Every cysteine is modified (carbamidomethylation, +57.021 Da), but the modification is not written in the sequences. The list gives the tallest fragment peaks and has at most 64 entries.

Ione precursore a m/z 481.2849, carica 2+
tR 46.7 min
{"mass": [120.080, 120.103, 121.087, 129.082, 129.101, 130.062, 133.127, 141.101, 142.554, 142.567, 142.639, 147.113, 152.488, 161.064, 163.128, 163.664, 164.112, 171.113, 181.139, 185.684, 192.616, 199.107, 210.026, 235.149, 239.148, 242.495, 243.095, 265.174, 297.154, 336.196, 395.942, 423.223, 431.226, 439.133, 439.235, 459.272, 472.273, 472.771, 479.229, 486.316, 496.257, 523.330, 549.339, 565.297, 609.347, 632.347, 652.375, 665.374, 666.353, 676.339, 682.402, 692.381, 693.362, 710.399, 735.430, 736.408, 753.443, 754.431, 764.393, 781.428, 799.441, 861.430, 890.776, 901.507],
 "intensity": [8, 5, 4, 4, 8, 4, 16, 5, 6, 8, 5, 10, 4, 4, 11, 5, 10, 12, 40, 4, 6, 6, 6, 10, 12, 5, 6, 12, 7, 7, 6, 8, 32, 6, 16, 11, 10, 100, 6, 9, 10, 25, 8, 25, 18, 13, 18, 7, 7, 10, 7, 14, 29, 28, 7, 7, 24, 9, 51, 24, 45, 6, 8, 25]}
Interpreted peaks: 472.771 -> prec-NH3²⁺, 764.393 -> b7-NH3, 799.441 -> y7, 181.139 -> y1, 693.362 -> b6-NH3, 710.399 -> b6, 523.330 -> y5, 781.428 -> b7, 652.375 -> y6, 609.347 -> b5, 439.235 -> b3, 692.381 -> b6-H2O, 171.113 -> int(GL), 163.128 -> y1-H2O, 164.112 -> y1-NH3, 472.273 -> prec-H2O²⁺, 235.149 -> y2-NH3, 496.257 -> b4, 120.080 -> imm(F), 336.196 -> y3-NH3, 682.402 -> a6, 479.229 -> b4-NH3
Candidates, best first:
1. R[Label:13C(6)]FEGLTAR[Label:13C(6)], probability 99%
Error: +0.9 ppm | Explained intensity: 57% | Bond coverage: 7 of 7 | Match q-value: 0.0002 | Organism: Homo sapiens | Precursor neutral mass: 960.555 Da

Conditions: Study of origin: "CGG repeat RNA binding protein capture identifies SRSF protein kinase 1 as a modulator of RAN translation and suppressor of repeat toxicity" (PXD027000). Sample from Homo sapiens. Experimental condition: strain: HEK293T; material: cells; extract: FLAG pull-down of PP7-tagged RNA. Enzymatic digestion was performed using trypsin. For these measurements the instrument was Orbitrap Fusion and fragmentation was done by HCD.